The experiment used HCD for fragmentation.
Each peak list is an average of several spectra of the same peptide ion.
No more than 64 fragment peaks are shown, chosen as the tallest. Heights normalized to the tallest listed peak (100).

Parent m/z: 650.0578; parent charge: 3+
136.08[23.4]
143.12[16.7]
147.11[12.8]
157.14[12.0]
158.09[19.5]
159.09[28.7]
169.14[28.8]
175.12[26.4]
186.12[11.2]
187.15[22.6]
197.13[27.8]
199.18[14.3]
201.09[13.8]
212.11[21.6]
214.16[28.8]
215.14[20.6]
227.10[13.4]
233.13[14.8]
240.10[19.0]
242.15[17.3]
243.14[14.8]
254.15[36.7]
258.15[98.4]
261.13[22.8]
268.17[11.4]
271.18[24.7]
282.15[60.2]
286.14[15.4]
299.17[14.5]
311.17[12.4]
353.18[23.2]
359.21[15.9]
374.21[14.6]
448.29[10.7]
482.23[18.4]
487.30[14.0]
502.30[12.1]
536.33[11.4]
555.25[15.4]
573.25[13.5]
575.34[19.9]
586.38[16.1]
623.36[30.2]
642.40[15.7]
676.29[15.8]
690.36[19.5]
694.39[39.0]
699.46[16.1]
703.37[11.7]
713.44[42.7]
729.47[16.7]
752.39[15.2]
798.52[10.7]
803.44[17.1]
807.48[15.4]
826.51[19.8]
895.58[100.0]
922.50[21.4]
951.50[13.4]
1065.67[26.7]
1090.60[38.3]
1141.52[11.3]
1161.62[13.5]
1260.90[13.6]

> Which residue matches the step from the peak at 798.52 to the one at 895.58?
The spacing of 97.06 matches proline (P), whose residue mass is 97.05.

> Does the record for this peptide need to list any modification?
Yes. Modification(s): carbamidomethylation on S6.

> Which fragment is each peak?
895.58 y8+ | 214.16 a2+ | 1065.67 y10+ | 175.12 y1+ | 922.50 b9-H2O+ | 158.09 y1-NH3+ | 242.15 b2+ | 699.46 y6+ | 586.38 y5+ | 359.21 y3+ | 752.39 b7-H2O+ | 487.30 y4+ | 268.17 internal GLP | 448.29 y8++ | 798.52 y7+

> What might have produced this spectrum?
QLAEIS(cam)ALGLPVIVKPSR [almost certain]

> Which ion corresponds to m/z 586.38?
At m/z 586.38: y5+, corresponding to the last 5 residues (VKPSR), charge 1+.

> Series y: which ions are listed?
y1, y3, y4, y5, y6, y7, y8 and y10.

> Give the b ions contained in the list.
b2.

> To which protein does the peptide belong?
D-alanine--D-alanine ligase B (ddlB, P07862), residues 130 to 147.